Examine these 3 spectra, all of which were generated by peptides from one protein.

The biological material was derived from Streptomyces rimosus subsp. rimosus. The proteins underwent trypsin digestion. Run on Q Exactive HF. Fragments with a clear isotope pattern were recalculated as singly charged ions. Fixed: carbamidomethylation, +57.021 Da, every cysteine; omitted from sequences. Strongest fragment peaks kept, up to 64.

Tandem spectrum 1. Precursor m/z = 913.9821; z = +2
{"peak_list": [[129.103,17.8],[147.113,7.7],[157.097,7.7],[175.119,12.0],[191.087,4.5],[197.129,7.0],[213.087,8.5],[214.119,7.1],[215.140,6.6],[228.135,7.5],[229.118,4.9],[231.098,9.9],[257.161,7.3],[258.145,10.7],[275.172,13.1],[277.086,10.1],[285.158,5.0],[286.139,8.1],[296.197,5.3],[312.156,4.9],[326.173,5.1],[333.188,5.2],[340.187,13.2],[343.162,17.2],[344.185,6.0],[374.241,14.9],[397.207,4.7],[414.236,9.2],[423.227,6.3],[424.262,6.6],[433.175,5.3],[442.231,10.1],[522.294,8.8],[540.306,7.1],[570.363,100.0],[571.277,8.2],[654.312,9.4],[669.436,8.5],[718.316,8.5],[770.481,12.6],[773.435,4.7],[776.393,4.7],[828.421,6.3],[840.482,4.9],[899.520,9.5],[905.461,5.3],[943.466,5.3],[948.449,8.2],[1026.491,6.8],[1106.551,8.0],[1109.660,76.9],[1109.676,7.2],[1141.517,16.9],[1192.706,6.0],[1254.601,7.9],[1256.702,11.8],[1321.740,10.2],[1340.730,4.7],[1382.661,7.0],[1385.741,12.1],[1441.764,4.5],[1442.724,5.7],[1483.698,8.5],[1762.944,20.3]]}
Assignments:
147.113  y1 +K
275.172  y2 +Q
374.241  y3 +V
570.363  y5 +PV
669.436  y6 +V
770.481  y7 +T
899.520  y8 +E
1109.660  y10 +PL
1256.702  y11 +M[Oxidation]
1385.741  y12 +E
286.139  b3 +GDL
343.162  b4 +G
442.231  b5 +V
571.277  b6 +E
718.316  b7 +M[Oxidation]
129.103  y1-H2O
257.161  y2-H2O
1192.706  y11-CH4SO
1321.740  y12-CH4SO
654.312  b7-CH4SO
258.145  a3
414.236  a5
157.097  int. GV
197.129  int. VP
213.087  int. ET-H2O
228.135  int. VQ
229.118  int. DL
231.098  int. ET
277.086  int. EM[Oxidation]
296.197  int. VPV
326.173  int. LET-H2O
340.187  int. PLE
344.185  int. LET
433.175  int. GVEM[Oxidation]
540.306  int. PLETV
Shortlist:
1. GDLGVEM[Oxidation]PLETVPVVQK | 99%

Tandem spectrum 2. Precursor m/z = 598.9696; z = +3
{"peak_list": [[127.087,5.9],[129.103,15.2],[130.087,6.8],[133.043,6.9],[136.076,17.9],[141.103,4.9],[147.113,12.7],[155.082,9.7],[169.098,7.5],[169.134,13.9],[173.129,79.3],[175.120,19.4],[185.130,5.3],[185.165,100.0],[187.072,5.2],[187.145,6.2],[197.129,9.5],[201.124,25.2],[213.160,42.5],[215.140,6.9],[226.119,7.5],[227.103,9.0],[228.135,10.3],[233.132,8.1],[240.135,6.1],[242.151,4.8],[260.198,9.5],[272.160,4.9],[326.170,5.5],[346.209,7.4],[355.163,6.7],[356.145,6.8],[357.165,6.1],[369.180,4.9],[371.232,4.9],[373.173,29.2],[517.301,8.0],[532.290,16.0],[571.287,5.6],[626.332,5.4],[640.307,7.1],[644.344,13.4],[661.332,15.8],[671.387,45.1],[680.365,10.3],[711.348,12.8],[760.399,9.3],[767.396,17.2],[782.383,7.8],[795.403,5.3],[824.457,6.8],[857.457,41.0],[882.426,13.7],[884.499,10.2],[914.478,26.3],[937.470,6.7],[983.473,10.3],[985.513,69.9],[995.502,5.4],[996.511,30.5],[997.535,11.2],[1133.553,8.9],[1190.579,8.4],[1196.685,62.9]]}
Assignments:
147.113  y1 +K
260.198  y2 +I
517.301  y4 +EQ
680.365  y5 +Y
767.396  y6 +S
882.426  y7 +D
983.473  y8 +T
661.332  y12^2
213.160  b2 +IV
644.344  b6
129.103  y1-H2O
130.087  y1-NH3
371.232  y3-NH3
1133.553  y10-H2O
1190.579  y11-H2O
626.332  b6-H2O
185.165  a2
226.119  int. GPA
272.160  int. TLG
133.043  C(cam) immonium
136.076  Y immonium
Shortlist:
1. IVCTLGPATDSYEQIK | 99%

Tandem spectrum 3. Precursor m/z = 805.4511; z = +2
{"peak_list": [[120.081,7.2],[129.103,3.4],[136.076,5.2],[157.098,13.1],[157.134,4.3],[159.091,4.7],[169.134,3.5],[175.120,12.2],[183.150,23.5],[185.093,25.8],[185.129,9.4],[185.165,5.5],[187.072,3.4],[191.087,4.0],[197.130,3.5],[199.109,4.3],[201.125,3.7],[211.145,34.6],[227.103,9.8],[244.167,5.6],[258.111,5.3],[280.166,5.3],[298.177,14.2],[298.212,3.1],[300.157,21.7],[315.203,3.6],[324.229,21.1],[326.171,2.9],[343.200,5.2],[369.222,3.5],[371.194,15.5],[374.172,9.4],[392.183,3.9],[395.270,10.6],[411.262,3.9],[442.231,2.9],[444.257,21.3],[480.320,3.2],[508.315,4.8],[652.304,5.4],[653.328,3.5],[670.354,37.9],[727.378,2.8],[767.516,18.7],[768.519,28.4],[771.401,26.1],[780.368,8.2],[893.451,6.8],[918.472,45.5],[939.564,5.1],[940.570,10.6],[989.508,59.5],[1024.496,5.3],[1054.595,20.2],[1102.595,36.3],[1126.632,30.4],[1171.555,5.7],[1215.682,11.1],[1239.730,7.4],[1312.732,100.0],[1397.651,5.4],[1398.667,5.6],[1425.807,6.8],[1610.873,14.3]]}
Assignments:
175.120  y1 +R
444.257  y4 +PAT
670.354  y6 +PE
771.401  y7 +T
918.472  y8 +F
989.508  y9 +A
1102.595  y10 +L
1215.682  y11 +L
1312.732  y12 +P
1425.807  y13 +I
185.093  b2 +SP
298.177  b3 +I
508.315  b5 +PL
653.328  y6-NH3
280.166  b3-H2O
157.098  a2
480.320  a5
157.134  int. LA-CO
183.150  int. PI-CO
185.129  int. LA
199.109  int. TP
211.145  int. PI
227.103  int. PE
298.212  int. LLA
324.229  int. IPL
395.270  int. PLLA
120.081  F immonium
Shortlist:
1. SPIPLLAFTPEPATR | 99%

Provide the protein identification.
Pyruvate kinase (pyk2, A0ABY3Z8J8).

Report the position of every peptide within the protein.
IVCTLGPATDSYEQIK (6-21), GDLGVEMPLETVPVVQK (243-259), SPIPLLAFTPEPATR (392-406).

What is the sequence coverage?
48 of its 478 residues (10%).